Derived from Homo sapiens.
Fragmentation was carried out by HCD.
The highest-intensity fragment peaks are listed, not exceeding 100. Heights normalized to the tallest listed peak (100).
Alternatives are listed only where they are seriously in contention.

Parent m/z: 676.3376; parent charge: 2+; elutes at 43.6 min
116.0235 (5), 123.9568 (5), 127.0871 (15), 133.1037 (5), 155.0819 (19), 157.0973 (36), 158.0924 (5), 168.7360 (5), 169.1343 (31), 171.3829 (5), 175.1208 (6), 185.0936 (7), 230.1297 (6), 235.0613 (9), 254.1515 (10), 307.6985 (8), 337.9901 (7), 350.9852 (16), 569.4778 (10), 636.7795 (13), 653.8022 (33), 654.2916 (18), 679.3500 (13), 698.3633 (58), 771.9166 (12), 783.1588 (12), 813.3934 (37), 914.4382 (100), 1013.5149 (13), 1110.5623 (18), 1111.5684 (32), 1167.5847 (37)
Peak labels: 175.1208 (y1 +R), 698.3633 (y5), 813.3934 (y6 +D), 914.4382 (y7 +T), 1013.5149 (y8 +V), 1110.5623 (y9 +P), 1167.5847 (y10 +G), 185.0936 (b2 +SP), 158.0924 (y1-NH3), 157.0973 (a2), 127.0871 (int(PG-CO)), 155.0819 (int(PG)), 254.1515 (int(GPV))
Sequences that fit:
1) SPGPVTDQFTFR | almost certain, 99%
Modified residues: none
Elemental formula: C61H90N16O19
Monoisotopic mass: 1350.6568 Da
Precursor error: +2.8 ppm
Cleavages seen: 7 of 11
Source protein: FRAS1-related extracellular matrix protein 2 (FREM2, Q5SZK8)
Organism: Homo sapiens
Neutral mass: 1350.661 Da
Stretches of unproven order: S1-P2, Q8-F11